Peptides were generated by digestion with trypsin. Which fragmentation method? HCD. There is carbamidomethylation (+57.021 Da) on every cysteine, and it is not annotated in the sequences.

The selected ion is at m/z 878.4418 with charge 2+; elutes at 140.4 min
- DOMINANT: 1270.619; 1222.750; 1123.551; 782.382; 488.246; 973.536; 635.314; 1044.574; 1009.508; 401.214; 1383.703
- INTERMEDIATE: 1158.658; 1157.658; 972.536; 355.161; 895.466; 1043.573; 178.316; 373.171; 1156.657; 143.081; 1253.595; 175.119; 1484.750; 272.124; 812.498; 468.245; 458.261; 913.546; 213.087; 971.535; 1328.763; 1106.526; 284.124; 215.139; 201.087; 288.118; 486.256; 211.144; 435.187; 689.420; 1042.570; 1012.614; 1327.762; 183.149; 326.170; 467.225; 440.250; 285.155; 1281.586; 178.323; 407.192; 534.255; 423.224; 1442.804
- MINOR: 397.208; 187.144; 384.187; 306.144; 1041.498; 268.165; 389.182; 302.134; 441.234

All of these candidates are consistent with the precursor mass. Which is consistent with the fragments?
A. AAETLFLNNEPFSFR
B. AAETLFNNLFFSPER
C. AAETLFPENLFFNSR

Which one? B, AAETLFNNLFFSPER.

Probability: 99%
Marked peaks: 143.08 -> b2; 175.12 -> y1; 187.14 -> internal TL-CO; 201.09 -> internal AE; 215.14 -> internal TL; 272.12 -> b3; 284.12 -> internal AET-H2O; 302.13 -> internal AET; 355.16 -> b4-H2O; 373.17 -> b4; 384.19 -> y3-NH3; 401.21 -> y3; 458.26 -> a5; 468.25 -> b5-H2O; 486.26 -> b5; 488.25 -> y4; 635.31 -> y5; 782.38 -> y6; 895.47 -> y7; 1009.51 -> y8; 1106.53 -> y9-NH3; 1123.55 -> y9; 1253.60 -> y10-NH3; 1270.62 -> y10; 1383.70 -> y11; 1484.75 -> y12